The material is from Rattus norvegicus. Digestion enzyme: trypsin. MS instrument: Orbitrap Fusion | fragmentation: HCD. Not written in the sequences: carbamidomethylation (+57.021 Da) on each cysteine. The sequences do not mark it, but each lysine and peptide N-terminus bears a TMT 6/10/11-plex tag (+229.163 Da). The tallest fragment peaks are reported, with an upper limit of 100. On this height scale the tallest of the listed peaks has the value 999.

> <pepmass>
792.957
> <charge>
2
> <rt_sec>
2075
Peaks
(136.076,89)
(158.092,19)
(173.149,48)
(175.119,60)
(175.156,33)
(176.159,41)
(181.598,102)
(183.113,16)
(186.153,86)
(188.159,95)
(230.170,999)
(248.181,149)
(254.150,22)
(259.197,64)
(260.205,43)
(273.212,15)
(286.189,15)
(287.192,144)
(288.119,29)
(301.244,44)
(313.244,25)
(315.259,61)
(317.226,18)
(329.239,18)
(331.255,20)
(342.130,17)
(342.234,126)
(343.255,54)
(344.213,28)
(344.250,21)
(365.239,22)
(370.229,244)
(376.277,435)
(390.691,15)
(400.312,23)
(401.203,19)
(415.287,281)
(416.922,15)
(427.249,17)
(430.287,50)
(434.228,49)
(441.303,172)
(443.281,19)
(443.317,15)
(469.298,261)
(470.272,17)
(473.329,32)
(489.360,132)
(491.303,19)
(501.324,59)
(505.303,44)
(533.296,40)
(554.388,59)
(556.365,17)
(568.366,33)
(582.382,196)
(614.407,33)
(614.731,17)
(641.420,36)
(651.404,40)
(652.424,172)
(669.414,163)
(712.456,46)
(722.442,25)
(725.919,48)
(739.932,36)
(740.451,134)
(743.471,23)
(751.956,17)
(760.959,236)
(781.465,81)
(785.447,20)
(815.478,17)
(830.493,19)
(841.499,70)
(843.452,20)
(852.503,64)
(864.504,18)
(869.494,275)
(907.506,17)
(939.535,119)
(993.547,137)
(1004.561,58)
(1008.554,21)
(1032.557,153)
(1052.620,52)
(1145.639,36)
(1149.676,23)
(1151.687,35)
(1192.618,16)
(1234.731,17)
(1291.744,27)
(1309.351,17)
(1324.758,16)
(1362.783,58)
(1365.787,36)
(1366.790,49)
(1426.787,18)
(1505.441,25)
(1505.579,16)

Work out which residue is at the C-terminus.
Lysine, written K.

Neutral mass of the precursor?
1583.899 Da, where the mass equals 2 times (m/z − 1.00728).

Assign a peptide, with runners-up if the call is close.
{"GM[Oxidation]VLSAEYIK": 0.99}

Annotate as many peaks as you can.
- imm Y, 136.08
- tag ion, 230.17
- a1, 259.20
- b1, 287.19
- internal SAE, 288.12
- b2-CH4SO, 370.23
- y1, 376.28
- internal LSAE, 401.20
- b2, 434.23
- b3-CH4SO, 469.30
- y6 2+, 470.27
- y2, 489.36
- a3, 505.30
- b3, 533.30
- b4-CH4SO, 582.38
- y3, 652.42
- b5-CH4SO, 669.41
- b6-CH4SO, 740.45
- precursor-CH4SO 2+, 760.96
- y4, 781.47
- y5, 852.50
- b7-CH4SO, 869.49
- y6, 939.54
- b8-CH4SO, 1032.56
- y7, 1052.62
- b9-CH4SO, 1145.64
- y8, 1151.69
- y9-CH4SO, 1234.73

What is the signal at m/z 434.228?
The annotation at m/z 434.228 is b2, which stands for the first 2 residues (GM), charge 1+.

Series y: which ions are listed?
y1, y2, y3, y4, y5, y6, y7 and y8.

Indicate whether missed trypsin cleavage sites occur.
Zero.